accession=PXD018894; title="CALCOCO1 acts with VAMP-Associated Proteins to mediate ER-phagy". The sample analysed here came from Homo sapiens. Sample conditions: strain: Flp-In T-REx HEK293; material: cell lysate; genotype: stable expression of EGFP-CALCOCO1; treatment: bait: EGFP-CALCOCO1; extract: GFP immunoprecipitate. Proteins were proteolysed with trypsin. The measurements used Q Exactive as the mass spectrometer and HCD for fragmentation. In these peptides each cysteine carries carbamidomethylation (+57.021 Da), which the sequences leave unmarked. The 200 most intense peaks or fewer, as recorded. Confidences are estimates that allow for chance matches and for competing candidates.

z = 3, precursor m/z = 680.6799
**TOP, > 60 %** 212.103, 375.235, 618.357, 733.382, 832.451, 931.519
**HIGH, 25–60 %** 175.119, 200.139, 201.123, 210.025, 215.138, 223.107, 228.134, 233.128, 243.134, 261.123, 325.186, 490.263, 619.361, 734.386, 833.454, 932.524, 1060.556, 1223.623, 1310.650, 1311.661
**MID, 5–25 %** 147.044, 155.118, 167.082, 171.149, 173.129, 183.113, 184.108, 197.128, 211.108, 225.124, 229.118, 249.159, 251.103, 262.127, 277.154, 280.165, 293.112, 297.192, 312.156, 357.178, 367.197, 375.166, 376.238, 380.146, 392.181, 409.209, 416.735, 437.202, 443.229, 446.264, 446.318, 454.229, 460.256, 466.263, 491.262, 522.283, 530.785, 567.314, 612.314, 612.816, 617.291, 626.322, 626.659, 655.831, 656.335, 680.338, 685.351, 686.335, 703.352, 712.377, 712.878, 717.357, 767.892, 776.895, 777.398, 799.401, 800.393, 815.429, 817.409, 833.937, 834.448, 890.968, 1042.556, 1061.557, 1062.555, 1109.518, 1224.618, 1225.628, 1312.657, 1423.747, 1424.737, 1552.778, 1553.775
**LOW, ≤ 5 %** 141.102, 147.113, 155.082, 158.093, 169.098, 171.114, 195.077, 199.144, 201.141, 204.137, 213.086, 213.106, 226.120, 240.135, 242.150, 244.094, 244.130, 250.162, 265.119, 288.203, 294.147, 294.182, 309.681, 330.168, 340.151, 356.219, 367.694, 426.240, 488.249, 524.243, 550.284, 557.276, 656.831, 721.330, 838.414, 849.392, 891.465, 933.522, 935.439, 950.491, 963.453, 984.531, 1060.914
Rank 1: YPNIELSYEVVDKDSIR, 99%
Modifications: none; Chemical formula: C91H142N22O31; Theoretical neutral mass: 2039.0211 Da; Error: -1.6 ppm; Share of listed intensity explained: 82%; Bond coverage: 16 of 16; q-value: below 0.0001; Protein match: U5 small nuclear ribonucleoprotein 200 kDa helicase (SNRNP200, O75643); Position in protein: 2014-2030
Explained peaks: 212.103 (int. PN), 733.382 (y6), 618.357 (y5), 832.451 (y7), 375.235 (y3), 931.519 (y8), 1310.650 (y11), 200.139 (int. NI-CO), 490.263 (y4), 1060.556 (y9), 833.454 (y7 iso1), 175.119 (y1), 734.386 (y6 iso1), 228.134 (int. NI), 215.138 (int. IE-CO), 261.123 (b2), 325.186 (int. PNI), 243.134 (int. IE), 1311.661 (y11 iso1), 233.128 (a2), 1223.623 (y10), 932.524 (y8 iso1), 619.361 (y5 iso1), 201.123 (int. LS), 223.107 (int. SY-CO), 357.178 (int. NIE), 454.229 (int. PNIE), 655.831 (y11++), 293.112 (int. YE), 375.166 (b3), 1061.557 (y9 iso1), 712.377 (y12++), 251.103 (int. SY), 777.398 (y13++ iso1), 1224.618 (y10 iso1), 466.263 (y8++), 776.895 (y13++), 460.256 (a4), 380.146 (int. SYE), 183.113 (int. LS-H2O), 612.314 (y10++), 612.816 (y10++ iso1), 799.401 (b7-H2O), 1423.747 (y12), 712.878 (y12++ iso1), 491.262 (y4 iso1), 367.197 (y6++), 656.335 (y11++ iso1), 567.314 (int. PNIEL), 1553.775 (y13 iso1), 1042.556 (y9-H2O), 184.108 (int. PN-CO), 376.238 (y3 iso1), 1552.778 (y13), 416.735 (y7++), 817.409 (b7), 312.156 (int. ELS-H2O), 1109.518 (b9), 617.291 (b5), 530.785 (y9++), 767.892 (y13-H2O++), 815.429 (y7-NH3), 171.149 (int. VV-CO), 1312.657 (y11 iso2), 626.322 (y16+++), 173.129 (int. LS-CO), 262.127 (b2 iso1), 211.108 (int. EV-H2O), 1062.555 (y9 iso2), 229.118 (int. EV), 626.659 (y16+++ iso1), 392.181 (int. YEV), 225.124 (int. IE-H2O), 1225.628 (y10 iso2), 656.831 (y11++ iso2), 356.219 (int. IEL), 201.141 (int. NI-CO iso1), 244.130 (int. DK), 963.453 (b8-NH3), 213.106 (int. PN iso1), 265.119 (int. YE-CO), 933.522 (y8 iso2), 158.093 (y1-NH3), 309.681 (y5++), 488.249 (b4), 288.203 (y2), 330.168 (int. ELS), 199.144 (int. VV)